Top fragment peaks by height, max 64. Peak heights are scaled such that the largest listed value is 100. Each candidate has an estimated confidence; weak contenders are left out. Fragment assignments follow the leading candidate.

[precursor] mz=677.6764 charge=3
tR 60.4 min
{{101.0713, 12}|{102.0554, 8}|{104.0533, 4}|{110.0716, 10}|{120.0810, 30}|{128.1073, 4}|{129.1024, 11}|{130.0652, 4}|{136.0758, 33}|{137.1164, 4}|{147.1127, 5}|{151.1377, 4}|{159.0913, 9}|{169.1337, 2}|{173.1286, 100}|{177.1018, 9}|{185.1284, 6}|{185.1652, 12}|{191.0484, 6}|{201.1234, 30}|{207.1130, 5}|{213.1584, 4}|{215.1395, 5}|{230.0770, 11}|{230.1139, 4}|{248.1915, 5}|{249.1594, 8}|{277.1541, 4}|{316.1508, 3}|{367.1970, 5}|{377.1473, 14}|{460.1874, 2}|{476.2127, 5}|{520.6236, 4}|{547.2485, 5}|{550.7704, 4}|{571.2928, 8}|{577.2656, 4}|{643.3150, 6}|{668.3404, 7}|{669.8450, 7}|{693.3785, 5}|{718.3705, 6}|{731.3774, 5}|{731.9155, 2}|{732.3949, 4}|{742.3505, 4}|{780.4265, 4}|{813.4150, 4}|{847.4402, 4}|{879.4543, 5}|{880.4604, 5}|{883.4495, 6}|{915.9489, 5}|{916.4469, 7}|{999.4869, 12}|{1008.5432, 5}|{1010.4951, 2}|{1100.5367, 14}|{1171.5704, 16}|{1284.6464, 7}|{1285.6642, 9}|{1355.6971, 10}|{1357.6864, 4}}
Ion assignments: 813.4150 (y7); 999.4869 (y9); 1100.5367 (y10); 550.7704 (y10++); 1171.5704 (y11); 1284.6464 (y12); 1355.6971 (y13); 915.9489 (y17++); 201.1234 (b2); 316.1508 (b3); 577.2656 (b5); 669.8450 (y13-NH3++); 173.1286 (a2); 185.1284 (internal AL); 230.0770 (internal DN); 230.1139 (internal ATG); 377.1473 (internal DNF); 476.2127 (internal VDNF); 102.0554 (imm(E)); 120.0810 (imm(F)); 136.0758 (imm(Y)); 916.4469 (y17++ iso1)
Putative IDs: {"TVDNFVALATGEKGFGYKN": 0.99}
Formula: C92H139N23O29; Calculated monoisotopic mass: 2030.0109 Da; Mass error: -1.7 ppm; Protein match: Peptidyl-prolyl cis-trans isomerase B (PPIB, P23284); Residues: 72-90; Taxon: Homo sapiens; Order not fixed by the main ion series: T1-V2, N4-F5, G11-E12, K13-N19

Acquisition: Source species: Homo sapiens. Sample conditions: strain: Jurkat; extract: K-GG peptide immunoprecipitation; method: SILAC triple labelling (light/medium/heavy), basic reversed-phase fractionation; fraction: basic reversed-phase fraction 1. The fragmentation method was HCD.